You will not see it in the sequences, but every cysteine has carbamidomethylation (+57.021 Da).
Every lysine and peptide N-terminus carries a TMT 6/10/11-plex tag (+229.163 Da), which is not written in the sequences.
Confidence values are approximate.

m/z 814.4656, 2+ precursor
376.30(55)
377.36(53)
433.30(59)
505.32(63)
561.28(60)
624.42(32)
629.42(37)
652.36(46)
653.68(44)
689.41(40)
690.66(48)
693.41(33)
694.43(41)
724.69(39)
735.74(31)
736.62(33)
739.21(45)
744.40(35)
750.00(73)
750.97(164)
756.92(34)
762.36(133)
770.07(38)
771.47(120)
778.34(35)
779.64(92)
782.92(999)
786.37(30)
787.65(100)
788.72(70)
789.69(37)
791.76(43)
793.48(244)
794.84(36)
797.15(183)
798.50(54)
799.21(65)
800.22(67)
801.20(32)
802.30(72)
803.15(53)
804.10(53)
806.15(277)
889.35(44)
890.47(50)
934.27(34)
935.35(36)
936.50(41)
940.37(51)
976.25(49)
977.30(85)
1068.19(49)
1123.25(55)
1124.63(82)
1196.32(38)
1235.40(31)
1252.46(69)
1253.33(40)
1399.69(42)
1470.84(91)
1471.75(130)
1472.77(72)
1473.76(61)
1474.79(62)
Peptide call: FQFSSLQQGK
Chance of being right: 0.99
Other contenders: none
Modified residues: only the fixed ones
Explained intensity: 12%
Bond coverage: 8 of 9
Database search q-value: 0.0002
Protein: Major facilitator superfamily domain-containing protein 10 (MFSD10, Q14728)
Taxon: Homo sapiens
Neutral mass: 1626.917 Da
Stretches of unproven order: F1-Q2
Peak assignments: 376.30 [y1] | 433.30 [y2] | 505.32 [b2] | 561.28 [y3] | 624.42 [a3] | 652.36 [b3] | 689.41 [y4] | 739.21 [b4] | 802.30 [y5] | 889.35 [y6] | 1252.46 [b9] | 1253.33 [b9 isotope]

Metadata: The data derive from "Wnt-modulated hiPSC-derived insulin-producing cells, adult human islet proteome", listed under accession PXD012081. The biological material was derived from Homo sapiens. Recorded for this sample: run type: fraction series; material: hiPSC-derived pancreatic endocrine cells and adult pancreatic islets (mixed in TMT pool); extract: basic pH reversed-phase peptide fraction. The peptides result from digestion with trypsin. The measurements used Orbitrap Fusion as the mass spectrometer and CID for fragmentation. Low-resolution MS/MS; allow 0.5 m/z on fragment masses.